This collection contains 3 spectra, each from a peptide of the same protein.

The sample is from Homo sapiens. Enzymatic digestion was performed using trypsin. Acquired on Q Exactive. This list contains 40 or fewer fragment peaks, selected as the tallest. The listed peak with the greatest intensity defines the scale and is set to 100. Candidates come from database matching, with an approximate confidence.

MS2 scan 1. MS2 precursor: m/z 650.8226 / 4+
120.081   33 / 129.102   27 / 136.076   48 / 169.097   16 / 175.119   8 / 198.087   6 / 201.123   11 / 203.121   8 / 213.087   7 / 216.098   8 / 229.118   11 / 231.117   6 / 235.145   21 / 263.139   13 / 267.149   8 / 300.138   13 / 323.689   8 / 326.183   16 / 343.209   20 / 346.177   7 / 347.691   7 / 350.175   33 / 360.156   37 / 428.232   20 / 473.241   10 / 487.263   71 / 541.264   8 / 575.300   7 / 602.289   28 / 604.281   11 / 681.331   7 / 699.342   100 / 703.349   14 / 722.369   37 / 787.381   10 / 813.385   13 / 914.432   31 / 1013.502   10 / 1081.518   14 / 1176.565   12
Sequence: FFKPAMPFDLMVYVTNPDGSPAR
Posterior probability: 0.99
Fragment matches: 175.12 (y1); 343.21 (y3); 487.26 (y5); 602.29 (y6); 699.34 (y7); 350.18 (y7^2+); 813.39 (y8); 914.43 (y9); 1013.50 (y10); 1176.57 (y11); 722.37 (b6); 1081.52 (b9); 541.26 (b9^2+); 326.18 (y3-17); 681.33 (y7-18); 267.15 (a2); 169.10 (internal-PA); 198.09 (internal-TN-18); 201.12 (internal-VT); 203.12 (internal-MV-28); 213.09 (internal-PD); 216.10 (internal-TN); 229.12 (internal-DL); 231.12 (internal-MV); 235.15 (internal-VY-28); 263.14 (internal-VY); 300.14 (internal-PAM); 360.16 (internal-PFD); 428.23 (internal-KPAM); 473.24 (internal-PFDL); 604.28 (internal-PFDLM); 703.35 (internal-PFDLMV); 120.08 (imm(F)); 136.08 (imm(Y))

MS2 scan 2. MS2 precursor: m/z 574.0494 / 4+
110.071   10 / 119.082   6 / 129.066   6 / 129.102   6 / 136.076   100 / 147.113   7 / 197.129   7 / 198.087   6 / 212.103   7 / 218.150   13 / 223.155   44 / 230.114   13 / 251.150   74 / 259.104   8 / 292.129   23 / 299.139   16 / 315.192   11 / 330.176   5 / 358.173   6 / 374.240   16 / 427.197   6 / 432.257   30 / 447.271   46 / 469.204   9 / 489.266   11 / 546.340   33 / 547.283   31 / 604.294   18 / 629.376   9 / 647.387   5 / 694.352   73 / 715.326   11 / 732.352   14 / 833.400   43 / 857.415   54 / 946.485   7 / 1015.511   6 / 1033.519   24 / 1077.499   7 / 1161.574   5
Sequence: HIPVVTQGSNVQSLTQDDGVAK
Posterior probability: 0.99
Fragment matches: 147.11 (y1); 218.15 (y2); 374.24 (y4); 489.27 (y5); 604.29 (y6); 732.35 (y7); 833.40 (y8); 946.49 (y9); 1033.52 (y10); 1161.57 (y11); 251.15 (b2); 447.27 (b4); 546.34 (b5); 647.39 (b6); 129.10 (y1-18); 715.33 (y7-17); 1015.51 (y10-18); 629.38 (b6-18); 315.19 (b6-18^2+); 223.16 (a2); 197.13 (internal-PV); 212.10 (internal-TQ-18); 230.11 (internal-TQ); 259.10 (internal-GSN); 358.17 (internal-GSNV); 110.07 (imm(H))
Probably mixed in: AGYYFDGISR (2+, m/z 574.77): 129.07 (b2); 292.13 (b3); 432.26 (y4); 547.28 (y5); 694.35 (y6); 857.42 (y7); 1077.50 (y9)

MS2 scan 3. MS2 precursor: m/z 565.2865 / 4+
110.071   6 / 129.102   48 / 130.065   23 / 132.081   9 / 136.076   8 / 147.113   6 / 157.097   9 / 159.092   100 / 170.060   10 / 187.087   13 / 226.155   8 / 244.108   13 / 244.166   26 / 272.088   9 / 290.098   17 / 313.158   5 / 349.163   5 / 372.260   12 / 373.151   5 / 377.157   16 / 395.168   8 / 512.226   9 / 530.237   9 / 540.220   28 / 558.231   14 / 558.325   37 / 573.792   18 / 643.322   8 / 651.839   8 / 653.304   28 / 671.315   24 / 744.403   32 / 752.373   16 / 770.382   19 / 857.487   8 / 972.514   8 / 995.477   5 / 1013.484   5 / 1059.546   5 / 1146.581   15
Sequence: EGAHYLVWGVSSDLWGEKPK
Posterior probability: 0.99
Fragment matches: 147.11 (y1); 244.17 (y2); 372.26 (y3); 558.33 (y5); 744.40 (y6); 857.49 (y7); 972.51 (y8); 1059.55 (y9); 1146.58 (y10); 573.79 (y10^2+); 651.84 (y12^2+); 395.17 (b4); 558.23 (b5); 671.32 (b6); 770.38 (b7); 1013.48 (b9); 129.10 (y1-18); 226.16 (y2-18); 643.32 (y12-17^2+); 377.16 (b4-18); 540.22 (b5-18); 653.30 (b6-18); 752.37 (b7-18); 995.48 (b9-18); 530.24 (a5); 157.10 (internal-GV); 244.11 (internal-WG); 272.09 (internal-SSD-18); 290.10 (internal-SSD); 373.15 (internal-WGE); 110.07 (imm(H)); 136.08 (imm(Y)); 159.09 (imm(W))

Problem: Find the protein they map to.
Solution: Complement C3 (C3, Q2UVX4, Bos taurus).